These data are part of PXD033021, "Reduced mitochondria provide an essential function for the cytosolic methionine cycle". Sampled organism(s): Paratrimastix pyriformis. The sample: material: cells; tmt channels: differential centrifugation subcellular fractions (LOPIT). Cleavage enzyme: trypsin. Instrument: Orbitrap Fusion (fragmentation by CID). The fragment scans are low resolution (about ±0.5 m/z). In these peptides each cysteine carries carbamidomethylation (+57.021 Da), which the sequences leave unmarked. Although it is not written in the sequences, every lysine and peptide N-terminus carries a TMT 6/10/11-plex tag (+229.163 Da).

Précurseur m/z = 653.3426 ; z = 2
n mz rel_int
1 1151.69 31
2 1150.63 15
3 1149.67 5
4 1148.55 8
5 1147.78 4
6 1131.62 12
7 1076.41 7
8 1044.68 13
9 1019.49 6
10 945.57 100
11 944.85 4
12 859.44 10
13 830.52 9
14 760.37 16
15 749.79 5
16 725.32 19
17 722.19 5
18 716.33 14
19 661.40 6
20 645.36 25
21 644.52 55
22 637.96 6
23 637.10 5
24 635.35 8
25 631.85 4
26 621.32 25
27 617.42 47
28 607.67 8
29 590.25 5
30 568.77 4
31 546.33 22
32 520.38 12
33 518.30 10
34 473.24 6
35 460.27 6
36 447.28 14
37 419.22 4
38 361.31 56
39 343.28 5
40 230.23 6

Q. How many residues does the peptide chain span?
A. Peptide length = 10 residues.

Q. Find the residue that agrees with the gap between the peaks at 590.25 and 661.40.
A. The residue mass of alanine (A) is 71.04, which matches the gap of 71.15.

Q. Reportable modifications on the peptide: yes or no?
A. No modifications to list.

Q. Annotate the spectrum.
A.
361.31  y3 +VSR
590.25  y5 +ND
661.40  y6 +A
760.37  y7 +V
859.44  y8 +V
1019.49  y9 +C
447.28  b2 +GC
546.33  b3 +V
645.36  b4 +V
716.33  b5 +A
830.52  b6 +N
945.57  b7 +D
1044.68  b8 +V
1131.62  b9 +S
343.28  y3-H2O
419.22  a2
518.30  a3
617.42  a4
644.52  precursor-H2O++

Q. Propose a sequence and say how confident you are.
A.
* GCVVANDVSR (very strong)

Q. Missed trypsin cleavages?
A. No, none.